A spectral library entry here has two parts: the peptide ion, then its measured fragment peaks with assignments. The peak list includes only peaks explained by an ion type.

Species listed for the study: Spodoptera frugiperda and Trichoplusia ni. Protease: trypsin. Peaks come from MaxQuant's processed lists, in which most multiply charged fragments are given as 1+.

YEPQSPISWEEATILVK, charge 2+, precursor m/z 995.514
```text
129.102 <14> "y1-H2O+"
130.086 <10> "y1-NH3+"
136.076 <13> "imm. Y"
147.113 <23> "y1+"
246.181 <11> "y2+"
265.119 <14> "a2+"
293.113 <11> "b2+"
295.140 <14> "internal PQS-H2O"
313.151 <76> "internal PQS"
359.266 <11> "y3+"
472.347 <5> "y4+"
523.288 <5> "internal PQSPI"
573.399 <5> "y5+"
605.266 <5> "b5+"
644.433 <5> "y6+"
693.392 <41> "y12++"
773.476 <14> "y7+"
840.950 <4> "y15-NH3++"
902.519 <15> "y8+"
1175.636 <47> "y10+"
1385.768 <100> "y12+"
1472.797 <60> "y13+"
1697.908 <32> "y15+"
```
ID confidence: very high

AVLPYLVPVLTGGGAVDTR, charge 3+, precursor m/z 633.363
```text
143.118 <24> "a2+"
159.077 <6> "internal TG"
169.133 <8> "internal VP-CO"
171.113 <38> "b2+"
197.128 <14> "internal VP"
233.128 <5> "internal PY-CO"
261.123 <35> "internal PY"
276.167 <58> "y2+"
284.199 <8> "b3+"
310.212 <5> "internal VLP"
374.208 <55> "internal LPY"
473.276 <36> "internal VLPY"
490.264 <15> "y4+"
544.311 <8> "b5+"
570.329 <5> "internal PYLVP"
618.324 <17> "y6+"
657.394 <7> "b6+"
669.398 <8> "internal PYLVPV"
675.343 <42> "y7+"
732.364 <100> "y8+"
756.465 <17> "b7+"
833.410 <79> "y9+"
946.491 <24> "y10+"
1124.600 <23> "y12-H2O+"
1142.612 <82> "y12+"
```
ID confidence: very high

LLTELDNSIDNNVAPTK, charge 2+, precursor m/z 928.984
```text
129.102 <3> "y1-H2O+"
130.086 <2> "y1-NH3+"
147.113 <11> "y1+"
169.097 <3> "internal AP"
171.113 <3> "internal VA"
197.129 <4> "internal LT-H2O"
199.108 <5> "internal PT"
199.181 <39> "a2+"
203.103 <11> "internal TE-CO"
213.088 <5> "internal TE-H2O"
215.139 <8> "internal LT"
225.124 <2> "internal EL-H2O"
227.176 <34> "b2+"
229.119 <2> "internal LD"
230.077 <2> "internal DN"
230.150 <4> "y2-H2O+"
231.098 <35> "internal TE"
243.135 <3> "internal EL"
248.160 <13> "y2+"
270.147 <3> "internal APT"
310.213 <15> "b3-H2O+"
326.171 <11> "internal LTE-H2O"
327.206 <7> "y3-H2O+"
328.225 <16> "b3+"
343.163 <3> "internal LDN"
344.122 <3> "internal DNN"
344.183 <19> "internal LTE"
345.214 <100> "y3+"
398.239 <5> "y4-H2O+"
416.251 <63> "y4+"
429.270 <6> "a4+"
430.196 <4> "internal LDNS"
439.257 <17> "b4-H2O+"
443.192 <5> "internal DNNV"
457.268 <17> "b4+"
459.210 <8> "internal TELD"
515.321 <9> "y5+"
542.358 <3> "a5+"
552.344 <5> "b5-H2O+"
570.352 <3> "b5+"
629.366 <8> "y6+"
667.373 <3> "b6-H2O+"
685.376 <3> "b6+"
726.379 <3> "y7-NH3+"
743.407 <24> "y7+"
841.412 <7> "y8-NH3+"
858.433 <45> "y8+"
971.518 <27> "y9+"
1058.550 <36> "y10+"
1155.572 <9> "y11-NH3+"
1172.592 <33> "y11+"
1269.598 <14> "y12-H2O+"
1287.619 <69> "y12+"
1400.703 <43> "y13+"
1529.747 <13> "y14+"
1613.774 <6> "y15-NH3+"
1630.791 <20> "y15+"
```
ID confidence: very high

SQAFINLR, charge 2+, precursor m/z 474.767
```text
120.081 <3> "imm. F"
175.119 <6> "y1+"
188.103 <2> "a2+"
198.087 <2> "b2-H2O+"
199.072 <4> "b2-NH3+"
200.140 <1> "internal IN-CO"
216.098 <33> "b2+"
219.113 <2> "internal AF"
228.134 <2> "internal IN"
270.109 <3> "b3-NH3+"
271.177 <1> "y2-NH3+"
287.135 <10> "b3+"
288.204 <2> "y2+"
332.196 <1> "internal AFI"
375.205 <1> "internal FIN"
385.218 <4> "y3-NH3+"
402.246 <9> "y3+"
446.240 <1> "internal AFIN"
498.304 <1> "y4-NH3+"
515.331 <20> "y4+"
645.376 <1> "y5-NH3+"
662.399 <38> "y5+"
716.412 <2> "y6-NH3+"
733.436 <100> "y6+"
844.469 <16> "y7-NH3+"
```
ID confidence: very high

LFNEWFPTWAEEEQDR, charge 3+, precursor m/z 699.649
```text
120.081 <23> "imm. F"
159.092 <66> "imm. W"
171.113 <4> "internal PT-CO"
175.119 <19> "y1+"
199.108 <4> "internal PT"
201.086 <3> "internal AE"
226.083 <4> "internal NE-H2O"
233.165 <21> "a2+"
244.093 <11> "internal NE"
261.161 <11> "b2+"
290.147 <4> "y2+"
334.154 <3> "internal WF"
391.162 <5> "internal FNE"
418.201 <16> "y3+"
430.172 <14> "y7-NH3++"
504.249 <4> "b4+"
547.248 <22> "y4+"
577.238 <4> "internal FNEW"
658.276 <4> "y5-H2O+"
673.301 <3> "b5-NH3+"
676.291 <43> "y5+"
690.332 <8> "b5+"
787.326 <10> "y6-H2O+"
805.333 <82> "y6+"
837.393 <25> "b6+"
876.370 <100> "y7+"
1062.440 <50> "y8+"
1163.499 <27> "y9+"
1242.541 <24> "y10-H2O+"
1260.550 <38> "y10+"
```
ID confidence: very high